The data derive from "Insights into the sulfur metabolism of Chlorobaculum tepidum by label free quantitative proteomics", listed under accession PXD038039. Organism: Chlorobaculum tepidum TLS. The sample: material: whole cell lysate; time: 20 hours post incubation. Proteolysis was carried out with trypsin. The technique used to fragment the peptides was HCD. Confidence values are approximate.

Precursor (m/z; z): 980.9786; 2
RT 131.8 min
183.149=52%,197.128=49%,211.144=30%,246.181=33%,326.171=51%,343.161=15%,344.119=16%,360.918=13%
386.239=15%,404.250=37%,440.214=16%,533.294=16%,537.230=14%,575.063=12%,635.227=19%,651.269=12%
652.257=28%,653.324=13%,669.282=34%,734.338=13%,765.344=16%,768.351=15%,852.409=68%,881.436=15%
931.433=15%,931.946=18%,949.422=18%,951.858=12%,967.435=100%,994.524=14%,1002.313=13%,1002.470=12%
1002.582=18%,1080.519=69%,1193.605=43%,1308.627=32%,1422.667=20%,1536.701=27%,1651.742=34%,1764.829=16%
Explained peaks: {"y2+ +VK": 246.18, "y4+ +GT": 404.25, "y5+ +E": 533.29, "y7+ +TW[+31.9898]": 852.41, "y8+ +D": 967.44, "y9+ +I": 1080.52, "y10+ +L": 1193.61, "y11+ +D": 1308.63, "y12+ +N": 1422.67, "y13+ +N": 1536.70, "y14+ +D": 1651.74, "y15+ +L": 1764.83, "y16++ +P": 931.43, "b2+ +VP": 197.13, "b6+": 653.32, "b7+ +D": 768.35, "b8+ +L": 881.44, "b9+ +I": 994.52, "y4-H2O+": 386.24, "y6-NH3+": 734.34, "y8-H2O+": 949.42, "PL-CO internal": 183.15, "PL internal": 211.14, "PLD internal": 326.17, "LDN internal": 343.16, "DNN internal": 344.12, "PLDN internal": 440.21, "PLDNND internal": 669.28}
Proposed sequence: VPLDNNDLIDTW[+31.9898]EGTVK
Confidence in the match: probable, 90%
Runners-up: n/a
Mass error: +0.0 ppm; Matched intensity: 82%; Cleavages seen: 13 of 16; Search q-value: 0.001; Protein's organism: Chlorobaculum tepidum; Neutral mass: 1959.943 Da